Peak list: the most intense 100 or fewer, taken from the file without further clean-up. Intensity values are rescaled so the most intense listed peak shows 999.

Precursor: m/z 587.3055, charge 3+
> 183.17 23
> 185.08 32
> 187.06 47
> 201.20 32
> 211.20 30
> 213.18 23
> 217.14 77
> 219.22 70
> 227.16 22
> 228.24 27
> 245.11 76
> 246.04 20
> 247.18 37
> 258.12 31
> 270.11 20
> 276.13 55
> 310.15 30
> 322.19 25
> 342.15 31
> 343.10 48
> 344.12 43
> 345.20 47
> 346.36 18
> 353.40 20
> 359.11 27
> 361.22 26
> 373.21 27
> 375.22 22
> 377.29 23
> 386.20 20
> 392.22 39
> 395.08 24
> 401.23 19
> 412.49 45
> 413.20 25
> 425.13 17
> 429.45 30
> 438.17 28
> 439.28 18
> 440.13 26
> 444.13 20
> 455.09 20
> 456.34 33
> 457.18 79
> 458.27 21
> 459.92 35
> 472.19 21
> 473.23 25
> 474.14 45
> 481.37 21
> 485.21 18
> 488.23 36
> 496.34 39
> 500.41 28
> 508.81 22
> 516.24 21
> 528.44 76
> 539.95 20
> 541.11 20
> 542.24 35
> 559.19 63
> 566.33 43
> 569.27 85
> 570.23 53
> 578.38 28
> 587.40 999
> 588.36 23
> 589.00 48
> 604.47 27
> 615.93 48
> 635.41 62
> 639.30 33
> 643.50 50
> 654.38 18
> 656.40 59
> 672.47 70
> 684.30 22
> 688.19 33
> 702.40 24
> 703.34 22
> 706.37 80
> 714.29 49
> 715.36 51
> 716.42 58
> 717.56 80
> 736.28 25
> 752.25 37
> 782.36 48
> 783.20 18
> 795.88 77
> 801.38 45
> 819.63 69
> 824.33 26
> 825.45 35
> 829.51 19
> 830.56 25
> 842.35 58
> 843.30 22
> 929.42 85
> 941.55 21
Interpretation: VFTTQELVQAFTHAPA
Reliability: 99%
Molecular formula: C81H122N20O24; Monoisotopic mass: 1758.8941 Da; Mass error: +0.3 ppm; Bond coverage: 11 of 15; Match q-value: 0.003
Labelled peaks: y2 at 187.06; a2 at 219.22; b2 at 247.18; y3 at 258.12; y6^2 at 322.19; y4-18 at 377.29; y4 at 395.08; b8^2 at 459.92; y5 at 496.34; y6 at 643.50; y12^2 at 656.40; b6 at 706.37; y7 at 714.29; b13^2 at 752.25; y8 at 842.35; y8+i at 843.30; y9 at 941.55

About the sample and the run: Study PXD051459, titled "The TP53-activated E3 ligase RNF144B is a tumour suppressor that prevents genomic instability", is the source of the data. The origin of the sample is Mus musculus. The proteins were cleaved with trypsin. The fragmentation method was HCD, and the measurements were made on Orbitrap Eclipse. The fragment scans are low resolution (about ±0.5 m/z).